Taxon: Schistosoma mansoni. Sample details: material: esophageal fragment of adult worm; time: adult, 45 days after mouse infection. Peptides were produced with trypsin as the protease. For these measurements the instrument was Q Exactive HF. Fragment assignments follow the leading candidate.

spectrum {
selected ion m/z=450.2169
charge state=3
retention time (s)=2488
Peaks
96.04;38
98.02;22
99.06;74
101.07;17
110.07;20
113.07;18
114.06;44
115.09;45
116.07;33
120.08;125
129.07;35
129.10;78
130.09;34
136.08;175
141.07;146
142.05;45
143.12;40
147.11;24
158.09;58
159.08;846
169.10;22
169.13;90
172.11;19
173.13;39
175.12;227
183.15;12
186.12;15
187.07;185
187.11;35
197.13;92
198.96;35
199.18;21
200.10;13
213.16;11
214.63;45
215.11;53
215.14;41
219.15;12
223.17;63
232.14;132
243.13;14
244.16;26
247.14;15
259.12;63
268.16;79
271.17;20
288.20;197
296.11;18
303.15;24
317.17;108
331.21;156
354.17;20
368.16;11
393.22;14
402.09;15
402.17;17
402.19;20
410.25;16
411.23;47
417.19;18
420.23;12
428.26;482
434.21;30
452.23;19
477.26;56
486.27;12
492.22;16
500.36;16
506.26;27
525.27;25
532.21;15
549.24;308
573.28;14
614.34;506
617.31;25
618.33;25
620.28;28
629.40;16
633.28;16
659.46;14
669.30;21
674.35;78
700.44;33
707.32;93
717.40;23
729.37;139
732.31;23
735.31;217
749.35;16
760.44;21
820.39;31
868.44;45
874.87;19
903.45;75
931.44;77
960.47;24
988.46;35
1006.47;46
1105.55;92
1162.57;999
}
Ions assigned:
175.12 → y1+ +R
232.14 → y2+ +G
331.21 → y3+ +V
428.26 → y4+ +P
214.63 → y4++
614.34 → y5+ +W
729.37 → y6+ +D
1105.55 → y9+ +GYR
1162.57 → y10+ +G
617.31 → y11++ +A
187.07 → b2+ +DA
620.28 → b6+
368.16 → b7++ +D
158.09 → y1-NH3+
215.11 → y2-NH3+
410.25 → y4-H2O+
411.23 → y4-NH3+
868.44 → y7-NH3+
573.28 → y10-NH3++
159.08 → a2+
101.07 → int. AG-CO
129.07 → int. AG
169.13 → int. PV-CO
197.13 → int. PV
434.21 → int. GGYR
492.22 → int. GYRD
136.08 → imm. Y
Peptide: DAGGYRDWPVGR (near certain)
Modified residues: none
Molecular formula: C59H85N19O18
Monoisotopic mass: 1347.6320 Da
Precursor error: -2.3 ppm
Matched intensity: 59%
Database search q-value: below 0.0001
Precursor neutral mass: 1347.629 Da